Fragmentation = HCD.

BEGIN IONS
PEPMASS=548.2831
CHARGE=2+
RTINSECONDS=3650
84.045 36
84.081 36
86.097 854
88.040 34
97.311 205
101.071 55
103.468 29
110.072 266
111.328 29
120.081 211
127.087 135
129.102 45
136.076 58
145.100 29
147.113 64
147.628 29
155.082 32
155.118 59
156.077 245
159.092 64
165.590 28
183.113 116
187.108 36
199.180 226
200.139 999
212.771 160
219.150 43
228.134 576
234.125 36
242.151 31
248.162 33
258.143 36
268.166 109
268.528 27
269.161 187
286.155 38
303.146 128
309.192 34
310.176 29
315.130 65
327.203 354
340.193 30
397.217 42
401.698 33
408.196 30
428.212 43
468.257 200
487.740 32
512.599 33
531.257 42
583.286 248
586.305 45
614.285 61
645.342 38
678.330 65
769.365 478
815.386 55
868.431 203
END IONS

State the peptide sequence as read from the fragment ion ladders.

The precursor ion at m/z 548.2831 carries charge 2+, so its neutral mass is 1094.552 Da.

Starting from water plus a proton (19.018), the y series reads from the C-terminus:
y1 156.077: +137.059 = H
y2 269.161: +113.084 = L/I
y ion 397.217: +128.056 = a gap that could be Q, or A + G
y ion 468.257: +71.040 = A
y ion 583.286: +115.029 = possibly D
y ion 769.365: +186.079 = W
y ion 868.431: +99.066 = V
From the last y ion up to MH+: 227.13 = a gap that could be A + R, or L/I + N, or Q + V

Beginning at a proton (1.007), read the b ions from the N-terminus:
b2 228.134: +227.127 = a gap that could be A + R, or L/I + N, or Q + V
b3 327.203: +99.069 = V

Combined: (227.127 Da)VW(115.029 Da)A(128.056 Da)LH. These steps give only the mass of each gap. Leu and Ile weigh the same, so both are written L.

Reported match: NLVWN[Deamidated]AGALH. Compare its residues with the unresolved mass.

NL weighs 227.127, for the gap of 227.127.
N[Deamidated] weighs 115.027, for the gap of 115.029.
GA weighs 128.059, for the gap of 128.056.
Calculated mass 1094.551 Da; observed 1094.552 Da.

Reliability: 99%
Ions assigned: 86.097 (immonium L/I), 110.072 (immonium H), 156.077 (y1), 159.092 (immonium W), 200.139 (a2), 228.134 (b2), 242.151 (internal GAL), 269.161 (y2), 286.155 (internal VW), 309.192 (b3-H2O), 310.176 (b3-NH3), 315.130 (internal N[Deamidated]AGA), 327.203 (b3), 397.217 (y4), 468.257 (y5), 583.286 (y6), 769.365 (y7), 868.431 (y8)